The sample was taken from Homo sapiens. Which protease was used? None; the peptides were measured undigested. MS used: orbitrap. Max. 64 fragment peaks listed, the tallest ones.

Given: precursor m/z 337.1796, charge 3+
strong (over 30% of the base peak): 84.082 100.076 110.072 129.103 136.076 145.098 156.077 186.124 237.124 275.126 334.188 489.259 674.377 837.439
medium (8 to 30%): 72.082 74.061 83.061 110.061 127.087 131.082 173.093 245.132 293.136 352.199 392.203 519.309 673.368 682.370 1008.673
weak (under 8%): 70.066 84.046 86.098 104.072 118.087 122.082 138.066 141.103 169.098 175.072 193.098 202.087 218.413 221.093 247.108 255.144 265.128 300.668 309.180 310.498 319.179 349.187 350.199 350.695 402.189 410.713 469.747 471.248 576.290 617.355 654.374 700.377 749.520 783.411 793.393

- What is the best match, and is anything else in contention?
    ATYGKPVHH, probability 0.99

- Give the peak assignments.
  156.077  y1 +H
293.136  y2 +H
392.203  y3 +V
489.259  y4 +P
245.132  y4^2
617.355  y5 +K
309.180  y5^2
674.377  y6 +G
837.439  y7 +Y
469.747  y8^2 +T
173.093  b2 +AT
138.066  y1-18
275.126  y2-18
471.248  y4-18
300.668  y5-17^2
410.713  y7-17^2
700.377  b7-17
350.199  b7-18^2
145.098  a2
186.124  int GK
193.098  int YG-28
221.093  int YG
334.188  int PVH
349.187  int YGK
70.066  Imm-P
72.082  Imm-V
74.061  Imm-T
84.082  Imm-K-17
110.072  Imm-H
136.076  Imm-Y

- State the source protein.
  Large ribosomal subunit protein eL15 (RPL15, P61313), residues 79 to 87.

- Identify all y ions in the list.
  y1, y2, y3, y4, y5, y6, y7 and y8.